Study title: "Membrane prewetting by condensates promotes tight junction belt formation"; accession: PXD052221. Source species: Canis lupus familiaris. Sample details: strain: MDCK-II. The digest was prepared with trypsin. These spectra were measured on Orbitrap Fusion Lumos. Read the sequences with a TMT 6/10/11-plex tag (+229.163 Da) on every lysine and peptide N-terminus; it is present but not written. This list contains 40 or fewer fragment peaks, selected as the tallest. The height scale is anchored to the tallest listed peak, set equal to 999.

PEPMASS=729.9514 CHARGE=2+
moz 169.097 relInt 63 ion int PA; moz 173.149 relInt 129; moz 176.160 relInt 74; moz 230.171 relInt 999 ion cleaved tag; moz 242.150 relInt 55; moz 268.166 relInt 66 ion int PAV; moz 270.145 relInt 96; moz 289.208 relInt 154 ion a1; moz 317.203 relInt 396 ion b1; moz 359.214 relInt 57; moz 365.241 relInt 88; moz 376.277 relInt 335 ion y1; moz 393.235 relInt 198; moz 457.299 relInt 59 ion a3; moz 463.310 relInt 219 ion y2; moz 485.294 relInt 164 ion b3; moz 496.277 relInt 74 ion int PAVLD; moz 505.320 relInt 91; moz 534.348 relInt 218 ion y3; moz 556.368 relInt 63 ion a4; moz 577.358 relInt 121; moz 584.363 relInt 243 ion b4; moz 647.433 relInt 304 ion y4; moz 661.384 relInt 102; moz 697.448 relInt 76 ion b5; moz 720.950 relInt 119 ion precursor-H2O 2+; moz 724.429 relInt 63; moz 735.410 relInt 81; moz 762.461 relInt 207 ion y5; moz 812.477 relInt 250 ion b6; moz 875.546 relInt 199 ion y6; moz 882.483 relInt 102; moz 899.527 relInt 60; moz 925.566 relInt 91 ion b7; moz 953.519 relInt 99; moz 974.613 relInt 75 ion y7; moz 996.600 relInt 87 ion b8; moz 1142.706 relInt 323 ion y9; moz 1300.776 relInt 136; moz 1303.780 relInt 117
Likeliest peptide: SPAVLDLASK
Chance of being right: 99%
Mods: only the fixed ones | Chemical formula: C60[13C]8H117N13[15N]2O19 | Calculated monoisotopic mass: 1457.8859 Da | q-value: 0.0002 | Neutral mass: 1457.888 Da